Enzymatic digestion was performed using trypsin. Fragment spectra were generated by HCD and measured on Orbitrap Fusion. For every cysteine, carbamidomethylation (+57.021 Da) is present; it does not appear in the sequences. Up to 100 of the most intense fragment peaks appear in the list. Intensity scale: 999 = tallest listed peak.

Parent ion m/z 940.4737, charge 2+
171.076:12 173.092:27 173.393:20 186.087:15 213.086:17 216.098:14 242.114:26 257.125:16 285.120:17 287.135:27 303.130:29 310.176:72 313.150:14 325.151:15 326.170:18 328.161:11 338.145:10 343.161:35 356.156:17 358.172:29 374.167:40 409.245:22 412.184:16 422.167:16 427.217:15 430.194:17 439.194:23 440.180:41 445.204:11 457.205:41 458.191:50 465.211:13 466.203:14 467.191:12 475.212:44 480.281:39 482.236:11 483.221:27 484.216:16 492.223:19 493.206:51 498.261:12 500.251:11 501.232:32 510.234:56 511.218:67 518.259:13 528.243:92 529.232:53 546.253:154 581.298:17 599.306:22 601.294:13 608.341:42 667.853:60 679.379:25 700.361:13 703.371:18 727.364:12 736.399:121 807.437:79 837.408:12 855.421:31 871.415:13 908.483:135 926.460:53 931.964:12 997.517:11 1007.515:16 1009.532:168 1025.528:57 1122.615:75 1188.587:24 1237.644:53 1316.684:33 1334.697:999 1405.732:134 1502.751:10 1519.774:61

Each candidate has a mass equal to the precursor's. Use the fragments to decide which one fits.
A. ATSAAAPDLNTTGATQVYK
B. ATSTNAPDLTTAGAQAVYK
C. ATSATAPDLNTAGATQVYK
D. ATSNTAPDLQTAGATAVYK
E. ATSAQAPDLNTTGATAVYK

Option: B; peptide: ATSTNAPDLTTAGAQAVYK. Tally of matched b and y ions: 3 for A, 20 for B, 3 for C, 15 for D and 6 for E.

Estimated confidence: 0.99
Assigned peaks:
y2	310.176
y3	409.245
y4	480.281
y5	608.341
y6	679.379
y7	736.399
y8	807.437
y9	908.483
y10	1009.532
y11	1122.615
y12	1237.644
y13	1334.697
y13++	667.853
y14	1405.732
y14++	703.371
y15	1519.774
b2	173.092
b5	475.212
b6	546.253
b9	871.415
y13-H2O	1316.684
y15-NH3	1502.751
b3-H2O	242.114
b4-H2O	343.161
b5-H2O	457.205
b5-NH3	458.191
b6-H2O	528.243
a6	518.259
precursor-NH3++	931.964
internal NA	186.087
internal PD	213.086
internal TN	216.098
internal GAQ	257.125
internal STN-H2O	285.120
internal TNA	287.135
internal STN	303.130
internal PDL	326.170
internal AGAQ	328.161
internal STNA	374.167
internal PDLT	427.217
internal PDLTTA	599.306